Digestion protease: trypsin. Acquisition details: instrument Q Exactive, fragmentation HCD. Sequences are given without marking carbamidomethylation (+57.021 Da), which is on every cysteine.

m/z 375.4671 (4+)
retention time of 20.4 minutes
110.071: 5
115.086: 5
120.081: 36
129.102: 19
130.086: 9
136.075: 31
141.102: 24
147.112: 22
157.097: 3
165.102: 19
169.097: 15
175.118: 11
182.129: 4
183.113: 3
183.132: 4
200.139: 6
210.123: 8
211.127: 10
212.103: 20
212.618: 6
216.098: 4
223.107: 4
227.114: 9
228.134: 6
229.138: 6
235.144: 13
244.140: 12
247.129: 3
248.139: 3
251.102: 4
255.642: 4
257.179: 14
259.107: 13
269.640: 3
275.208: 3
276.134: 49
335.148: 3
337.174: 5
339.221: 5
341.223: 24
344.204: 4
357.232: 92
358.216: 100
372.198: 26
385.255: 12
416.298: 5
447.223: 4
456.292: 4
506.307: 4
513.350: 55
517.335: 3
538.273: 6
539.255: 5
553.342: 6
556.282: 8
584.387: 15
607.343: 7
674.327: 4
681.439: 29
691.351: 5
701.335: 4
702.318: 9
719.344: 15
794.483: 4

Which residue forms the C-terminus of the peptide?
Residue: lysine (K).

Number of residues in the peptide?
It has 13 residues.

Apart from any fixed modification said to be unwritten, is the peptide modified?
The answer is no.

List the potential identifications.
  SRQPSYVPAPLRK	almost certain, 99%

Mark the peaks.
129.102 (y1-H2O), 130.086 (y1-NH3), 136.075 (imm. Y), 147.112 (y1), 200.139 (y3-NH3 2+), 227.114 (b2-NH3), 244.140 (b2), 257.179 (y4 2+), 269.640 (b5-H2O 2+), 341.223 (y6 2+), 344.204 (y9 3+), 372.198 (b3), 416.298 (y3), 447.223 (int PSYV), 513.350 (y4), 538.273 (b5-H2O), 539.255 (b5-NH3), 556.282 (b5), 584.387 (y5), 681.439 (y6), 691.351 (a6), 701.335 (b6-H2O), 702.318 (b6-NH3), 719.344 (b6)

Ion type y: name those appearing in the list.
y1, y3, y4, y5, y6 and y9.